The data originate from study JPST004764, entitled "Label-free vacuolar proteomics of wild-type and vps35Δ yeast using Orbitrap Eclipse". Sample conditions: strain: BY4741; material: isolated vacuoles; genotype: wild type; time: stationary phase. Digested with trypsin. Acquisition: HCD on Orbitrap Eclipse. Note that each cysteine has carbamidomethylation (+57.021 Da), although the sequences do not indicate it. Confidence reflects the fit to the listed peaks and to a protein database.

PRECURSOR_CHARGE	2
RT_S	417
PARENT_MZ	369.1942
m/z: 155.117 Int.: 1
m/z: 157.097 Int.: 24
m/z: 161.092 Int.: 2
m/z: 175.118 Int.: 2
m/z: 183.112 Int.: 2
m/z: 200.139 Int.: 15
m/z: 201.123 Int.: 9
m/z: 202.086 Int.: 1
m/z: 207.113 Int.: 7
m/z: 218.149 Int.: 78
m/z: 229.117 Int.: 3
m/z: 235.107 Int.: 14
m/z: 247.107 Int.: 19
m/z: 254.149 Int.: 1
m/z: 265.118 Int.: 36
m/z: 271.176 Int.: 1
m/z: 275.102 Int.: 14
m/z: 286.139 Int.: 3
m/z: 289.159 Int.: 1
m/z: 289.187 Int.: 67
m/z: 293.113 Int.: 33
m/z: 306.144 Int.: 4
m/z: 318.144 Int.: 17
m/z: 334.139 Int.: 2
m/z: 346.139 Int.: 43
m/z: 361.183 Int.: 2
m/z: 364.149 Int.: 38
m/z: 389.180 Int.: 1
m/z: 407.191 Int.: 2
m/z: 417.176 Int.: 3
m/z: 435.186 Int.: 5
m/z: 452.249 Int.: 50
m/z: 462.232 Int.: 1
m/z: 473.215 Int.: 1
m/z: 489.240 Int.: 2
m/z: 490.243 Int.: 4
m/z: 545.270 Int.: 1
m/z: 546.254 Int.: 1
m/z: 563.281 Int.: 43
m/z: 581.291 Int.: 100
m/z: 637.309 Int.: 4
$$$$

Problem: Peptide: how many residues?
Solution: The peptide is 7 residues long.

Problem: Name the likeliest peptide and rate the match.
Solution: {"GVEYAAK": "95%"}

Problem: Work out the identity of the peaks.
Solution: b2 = 157.097, y2-H2O = 200.139, y2-NH3 = 201.123, int(YA-CO) = 207.113, y2 = 218.149, int(VE) = 229.117, int(YA) = 235.107, int(EY-CO) = 265.118, y3-H2O = 271.176, int(EY-H2O) = 275.102, b3 = 286.139, y3 = 289.187, int(EY) = 293.113, int(YAA) = 306.144, int(EYA-H2O) = 346.139, int(EYA) = 364.149, int(EYAA) = 435.186, y4 = 452.249, y5-H2O = 563.281, y5 = 581.291